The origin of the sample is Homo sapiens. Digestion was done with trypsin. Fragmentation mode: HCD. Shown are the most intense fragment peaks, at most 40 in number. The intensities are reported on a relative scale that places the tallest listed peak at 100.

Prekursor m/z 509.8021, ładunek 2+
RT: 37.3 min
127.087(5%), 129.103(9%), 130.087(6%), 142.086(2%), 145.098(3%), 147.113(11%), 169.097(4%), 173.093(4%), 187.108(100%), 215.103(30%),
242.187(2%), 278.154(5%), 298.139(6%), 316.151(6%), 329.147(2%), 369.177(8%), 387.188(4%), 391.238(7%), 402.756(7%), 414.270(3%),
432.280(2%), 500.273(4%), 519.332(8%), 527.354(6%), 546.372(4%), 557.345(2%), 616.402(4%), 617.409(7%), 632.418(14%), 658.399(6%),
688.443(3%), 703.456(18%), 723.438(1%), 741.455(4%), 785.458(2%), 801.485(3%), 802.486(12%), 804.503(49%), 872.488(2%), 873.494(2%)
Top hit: DVTALKIMK (0.99)
Chemical formula: C45H83N11O13S
Theoretical neutral mass: 1017.5893 Da
Mass error: +0.4 ppm
Intensity explained: 83%
Backbone bonds with an ion: 7 of 8
Order not fixed by the main ion series: D1-V2
Annotation:
147.113	y1
278.154	y2
391.238	y3
519.332	y4
632.418	y5
703.456	y6
804.503	y7
402.756	y7²⁺
215.103	b2
316.151	b3
387.188	b4
500.273	b5
741.455	b7
872.488	b8
129.103	y1-H2O
130.087	y1-NH3
298.139	b3-H2O
369.177	b4-H2O
723.438	b7-H2O
187.108	a2
145.098	internal-TA-CO
173.093	internal-TA
242.187	internal-LK
414.270	internal-TALK
873.494	b8 13C